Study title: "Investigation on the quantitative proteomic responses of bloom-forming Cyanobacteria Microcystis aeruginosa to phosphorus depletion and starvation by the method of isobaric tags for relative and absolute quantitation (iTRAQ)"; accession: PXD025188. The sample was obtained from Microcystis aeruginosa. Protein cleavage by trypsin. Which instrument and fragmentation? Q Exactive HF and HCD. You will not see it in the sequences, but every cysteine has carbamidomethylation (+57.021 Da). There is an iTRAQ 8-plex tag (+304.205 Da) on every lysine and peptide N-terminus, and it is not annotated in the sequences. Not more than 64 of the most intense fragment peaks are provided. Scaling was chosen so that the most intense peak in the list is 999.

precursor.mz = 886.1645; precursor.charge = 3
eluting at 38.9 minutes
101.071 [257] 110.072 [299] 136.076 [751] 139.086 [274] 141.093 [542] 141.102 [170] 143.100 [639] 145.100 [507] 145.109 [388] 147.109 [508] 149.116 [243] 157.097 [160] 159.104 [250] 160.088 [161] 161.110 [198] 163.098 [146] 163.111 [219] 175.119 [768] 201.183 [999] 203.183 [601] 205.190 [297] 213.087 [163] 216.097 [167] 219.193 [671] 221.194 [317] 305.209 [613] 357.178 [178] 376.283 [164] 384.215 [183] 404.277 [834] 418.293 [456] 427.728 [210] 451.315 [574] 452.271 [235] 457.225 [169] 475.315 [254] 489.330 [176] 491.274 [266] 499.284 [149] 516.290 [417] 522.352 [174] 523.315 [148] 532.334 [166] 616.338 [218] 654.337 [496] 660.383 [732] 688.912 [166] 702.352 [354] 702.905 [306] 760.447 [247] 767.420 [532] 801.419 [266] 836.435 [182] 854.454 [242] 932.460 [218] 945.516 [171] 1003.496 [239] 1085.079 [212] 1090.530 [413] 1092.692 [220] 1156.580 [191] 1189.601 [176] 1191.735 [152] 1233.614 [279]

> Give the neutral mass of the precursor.
Result 2655.472 Da; calc: (m/z − 1.00728) × 3.

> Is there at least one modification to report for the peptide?
No, nothing to report.

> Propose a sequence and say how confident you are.
VAGLDAGADDYLVKPFQLR
Certainty: 99%

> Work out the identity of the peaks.
404.277: b(1), 175.119: y(1), 136.076: immonium Y, 660.383: y(5), 305.209: tag ion, 101.071: immonium Q, 475.315: b(2), 760.447: b(5), 1092.692: y(6), 357.178: AGLD internal, 1189.601: b(10), 532.334: b(3), 376.283: a(1), 1191.735: y(7)

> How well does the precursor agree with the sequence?
The calculated value is m/z 886.1688, and the resulting error is -4.8 ppm.

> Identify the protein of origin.
Two-component response regulator (MAE_28290, B0JJK9), residues 88 to 106.